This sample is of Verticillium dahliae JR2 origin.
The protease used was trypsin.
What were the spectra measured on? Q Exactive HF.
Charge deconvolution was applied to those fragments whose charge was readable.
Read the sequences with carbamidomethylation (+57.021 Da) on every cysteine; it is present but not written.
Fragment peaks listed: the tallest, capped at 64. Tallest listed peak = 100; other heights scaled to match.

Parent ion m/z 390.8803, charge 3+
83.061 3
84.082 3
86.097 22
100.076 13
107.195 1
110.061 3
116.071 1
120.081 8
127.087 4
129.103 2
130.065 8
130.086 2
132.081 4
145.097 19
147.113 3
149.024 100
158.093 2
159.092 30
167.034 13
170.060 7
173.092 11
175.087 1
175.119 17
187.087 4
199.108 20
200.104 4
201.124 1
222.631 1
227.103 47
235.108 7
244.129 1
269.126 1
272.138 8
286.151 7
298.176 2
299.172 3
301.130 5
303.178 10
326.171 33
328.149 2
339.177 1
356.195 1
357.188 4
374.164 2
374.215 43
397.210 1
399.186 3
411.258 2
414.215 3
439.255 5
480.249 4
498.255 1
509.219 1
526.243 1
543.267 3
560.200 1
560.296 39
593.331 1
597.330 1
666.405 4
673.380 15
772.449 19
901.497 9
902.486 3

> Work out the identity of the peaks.
86.097 (imm. L/I), 145.097 (a(2)), 158.093 (y(1)-NH3), 159.092 (imm. W), 173.092 (b(2)), 175.119 (y(1)), 199.108 (int(TP)), 200.104 (int(AQ)), 227.103 (int(PE)), 272.138 (y(4)-NH3++), 286.151 (y(2)-NH3), 303.178 (y(2)), 326.171 (int(PEV)), 328.149 (int(TPE)), 357.188 (y(3)-NH3), 374.215 (y(3)), 399.186 (b(4)), 439.255 (int(PEVL)), 480.249 (b(5)-H2O), 498.255 (b(5)), 543.267 (y(4)-NH3), 560.296 (y(4)), 593.331 (b(6)-H2O), 673.380 (y(5)), 772.449 (y(6)), 901.497 (y(7))

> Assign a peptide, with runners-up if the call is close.
ATPEVLWAQR
Confidence: 0.99

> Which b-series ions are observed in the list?
b2, b4 and b5.